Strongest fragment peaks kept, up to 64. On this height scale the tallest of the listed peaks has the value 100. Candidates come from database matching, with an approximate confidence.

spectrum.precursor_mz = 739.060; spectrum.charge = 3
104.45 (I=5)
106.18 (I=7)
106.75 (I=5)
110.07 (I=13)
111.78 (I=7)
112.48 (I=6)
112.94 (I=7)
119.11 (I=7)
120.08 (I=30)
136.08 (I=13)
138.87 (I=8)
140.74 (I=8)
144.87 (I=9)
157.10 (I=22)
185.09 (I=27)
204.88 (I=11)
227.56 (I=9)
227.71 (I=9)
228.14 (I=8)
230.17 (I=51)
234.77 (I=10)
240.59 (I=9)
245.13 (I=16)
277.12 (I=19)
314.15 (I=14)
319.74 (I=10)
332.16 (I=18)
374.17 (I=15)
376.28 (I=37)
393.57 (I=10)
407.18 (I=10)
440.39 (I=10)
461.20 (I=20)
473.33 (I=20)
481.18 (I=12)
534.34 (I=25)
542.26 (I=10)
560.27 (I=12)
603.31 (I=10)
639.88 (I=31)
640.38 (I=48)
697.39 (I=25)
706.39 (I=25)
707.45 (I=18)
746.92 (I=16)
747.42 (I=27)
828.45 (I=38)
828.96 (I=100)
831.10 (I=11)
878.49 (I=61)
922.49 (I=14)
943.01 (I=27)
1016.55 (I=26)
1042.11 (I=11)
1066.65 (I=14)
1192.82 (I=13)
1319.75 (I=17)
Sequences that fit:
1. SPFEVYVDK(+229.16)SQGDASK(+229.16) (99%)
Formula: C93[13C]8H157N21[15N]2O32 | Calculated mass: 2214.1574 Da | Bond coverage: 10 of 15 | Protein: Calponin-homology (CH) domain-containing protein (FLNA, A0ABI7VSR4) | Location: 368-383 | Neutral mass: 2214.158 Da
Fragment assignments: whole tag = 230.17 | y8++ isotope = 640.38 | y11++ = 828.45 | y1 = 376.28 | y8++ = 639.88 | F immonium = 120.08 | y10++ isotope = 747.42 | b2 = 185.09 | y3 = 534.34 | y9++ = 697.39 | y5 = 706.39 | a2 = 157.10 | b4 = 461.20 | b3 = 332.16 | y10++ = 746.92 | internal-PFE = 374.17 | b3-H2O = 314.15 | Y immonium = 136.08 | b5 = 560.27 | b5-H2O = 542.26

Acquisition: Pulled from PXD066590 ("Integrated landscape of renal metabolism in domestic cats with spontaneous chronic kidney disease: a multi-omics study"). Species: Felis catus. Recorded for this sample: material: kidney medulla. The digestion used trypsin. Instrument for these spectra: Orbitrap Fusion Lumos.